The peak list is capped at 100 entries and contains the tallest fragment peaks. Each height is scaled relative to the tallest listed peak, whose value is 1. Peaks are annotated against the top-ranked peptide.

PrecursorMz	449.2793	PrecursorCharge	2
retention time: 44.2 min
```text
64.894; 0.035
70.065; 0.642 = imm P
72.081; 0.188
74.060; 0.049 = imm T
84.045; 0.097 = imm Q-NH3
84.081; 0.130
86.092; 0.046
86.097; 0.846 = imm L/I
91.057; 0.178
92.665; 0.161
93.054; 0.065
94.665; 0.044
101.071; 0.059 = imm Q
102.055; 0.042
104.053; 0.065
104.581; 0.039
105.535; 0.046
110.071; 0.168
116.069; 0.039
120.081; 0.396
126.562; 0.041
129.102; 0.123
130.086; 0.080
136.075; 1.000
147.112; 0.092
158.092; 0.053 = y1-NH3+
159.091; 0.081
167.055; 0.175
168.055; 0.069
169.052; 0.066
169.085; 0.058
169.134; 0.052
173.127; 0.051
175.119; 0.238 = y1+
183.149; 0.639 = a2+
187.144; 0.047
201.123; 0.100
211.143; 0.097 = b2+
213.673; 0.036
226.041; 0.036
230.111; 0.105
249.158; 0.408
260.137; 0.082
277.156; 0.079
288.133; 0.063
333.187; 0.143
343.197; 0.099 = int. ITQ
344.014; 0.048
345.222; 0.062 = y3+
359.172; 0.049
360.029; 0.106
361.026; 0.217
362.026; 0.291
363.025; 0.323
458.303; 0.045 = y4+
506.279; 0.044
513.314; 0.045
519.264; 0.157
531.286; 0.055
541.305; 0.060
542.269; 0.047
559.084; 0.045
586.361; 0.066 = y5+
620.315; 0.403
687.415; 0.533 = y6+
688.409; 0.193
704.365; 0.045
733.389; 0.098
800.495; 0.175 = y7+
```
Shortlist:
* PITQLLGR (0.99)
Monoisotopic mass: 896.5444 Da
Matched intensity: 35%
Protein match: Integrin alpha-M (ITGAM, P11215)
Protein positions: 217-224
Protein's organism: Homo sapiens
Measured neutral mass: 896.544 Da

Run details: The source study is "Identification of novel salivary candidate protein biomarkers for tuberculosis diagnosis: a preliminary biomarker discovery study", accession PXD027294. The specimen is from Homo sapiens. The sample: material: saliva. Digestion enzyme: trypsin. For these measurements the instrument was Q Exactive and fragmentation was done by HCD.